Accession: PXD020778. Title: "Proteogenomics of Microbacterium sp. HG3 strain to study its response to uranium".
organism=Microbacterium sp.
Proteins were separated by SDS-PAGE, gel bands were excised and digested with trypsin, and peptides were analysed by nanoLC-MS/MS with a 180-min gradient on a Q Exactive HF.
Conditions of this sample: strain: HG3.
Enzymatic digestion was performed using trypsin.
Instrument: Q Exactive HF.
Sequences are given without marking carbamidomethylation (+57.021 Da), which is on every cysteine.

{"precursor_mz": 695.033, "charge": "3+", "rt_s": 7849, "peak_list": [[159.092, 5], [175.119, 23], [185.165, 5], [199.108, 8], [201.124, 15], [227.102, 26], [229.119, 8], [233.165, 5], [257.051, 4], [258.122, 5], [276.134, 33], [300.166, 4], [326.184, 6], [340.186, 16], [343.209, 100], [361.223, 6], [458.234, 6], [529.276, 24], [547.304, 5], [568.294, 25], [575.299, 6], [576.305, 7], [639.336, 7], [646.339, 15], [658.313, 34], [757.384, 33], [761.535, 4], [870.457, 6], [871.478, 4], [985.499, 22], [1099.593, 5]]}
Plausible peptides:
1) AGFIWAPEILDIVEADPAR	0.99
Chemical formula: C97H147N23O28
Calculated mass: 2082.0786 Da
Share of listed intensity explained: 89%
Bonds covered: 11 of 18
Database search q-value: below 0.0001
Residues the ladder does not order: A1-F3, I4-W5, P7-I9, L10-D11, P17-A18
Annotated peaks: [(159.092, "Imm-W"), (175.119, "y1"), (199.108, "PE-CO internal"), (201.124, "LD-CO internal"), (227.102, "PE internal"), (229.119, "LD internal"), (258.122, "b3-H2O"), (276.134, "b3"), (326.184, "y3-NH3"), (340.186, "PEI internal"), (343.209, "y3"), (458.234, "y4"), (529.276, "y5"), (547.304, "a5"), (568.294, "PEILD internal"), (575.299, "b5"), (646.339, "b6"), (658.313, "y6"), (757.384, "y7"), (870.457, "y8"), (985.499, "b9")]